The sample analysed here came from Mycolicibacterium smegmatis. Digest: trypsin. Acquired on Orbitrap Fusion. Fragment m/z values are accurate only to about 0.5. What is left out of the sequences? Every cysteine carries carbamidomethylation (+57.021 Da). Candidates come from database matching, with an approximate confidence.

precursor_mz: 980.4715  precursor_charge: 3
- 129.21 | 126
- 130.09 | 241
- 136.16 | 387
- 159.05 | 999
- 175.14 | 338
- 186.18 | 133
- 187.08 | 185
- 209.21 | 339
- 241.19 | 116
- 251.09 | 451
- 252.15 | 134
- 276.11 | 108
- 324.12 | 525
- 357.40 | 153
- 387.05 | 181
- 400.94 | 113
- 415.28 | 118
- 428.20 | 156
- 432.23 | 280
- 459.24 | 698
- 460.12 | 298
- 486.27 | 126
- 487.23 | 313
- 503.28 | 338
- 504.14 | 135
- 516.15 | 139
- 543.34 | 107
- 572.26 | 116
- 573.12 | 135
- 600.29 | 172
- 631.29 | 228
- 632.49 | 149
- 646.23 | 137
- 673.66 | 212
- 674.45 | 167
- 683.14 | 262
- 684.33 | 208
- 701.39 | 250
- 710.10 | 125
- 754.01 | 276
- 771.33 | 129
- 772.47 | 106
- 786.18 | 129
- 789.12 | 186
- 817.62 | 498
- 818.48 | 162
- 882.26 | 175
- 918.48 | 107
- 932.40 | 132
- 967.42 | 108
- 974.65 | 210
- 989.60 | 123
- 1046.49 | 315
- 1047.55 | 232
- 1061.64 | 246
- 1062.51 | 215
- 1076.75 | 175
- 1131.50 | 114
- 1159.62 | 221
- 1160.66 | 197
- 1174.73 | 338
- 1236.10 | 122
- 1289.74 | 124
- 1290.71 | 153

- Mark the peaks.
  y1 +R = 175.14 | y3 +WA = 432.23 | y4 +A = 503.28 | y5 +K = 631.29 | y6 +W = 817.62 | y7 +D = 932.40 | y8 +E = 1061.64 | y9 +L = 1174.73 | y10 +D = 1289.74 | y11++ +E = 710.10 | y13++ +AS = 789.12 | y14++ +W = 882.26 | y16++ +GL = 967.42 | y3-NH3 = 415.28 | b2-NH3 = 209.21 | b3-NH3 = 324.12 | b4-NH3 = 487.23 | b5-NH3 = 600.29 | b6-NH3 = 701.39 | b7-H2O = 771.33 | b8-H2O = 918.48 | b10-H2O = 1046.49 | b11-H2O = 1159.62 | b4-H2O or y4-NH3 = 486.27 | p-H2O+++ = 974.65 | Y immonium = 136.16 | W immonium = 159.05 | y6 13C = 818.48 | b11-H2O 13C = 1160.66

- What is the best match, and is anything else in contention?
  QPDYLTAFAGLWASEDLEDWKAWAR (high)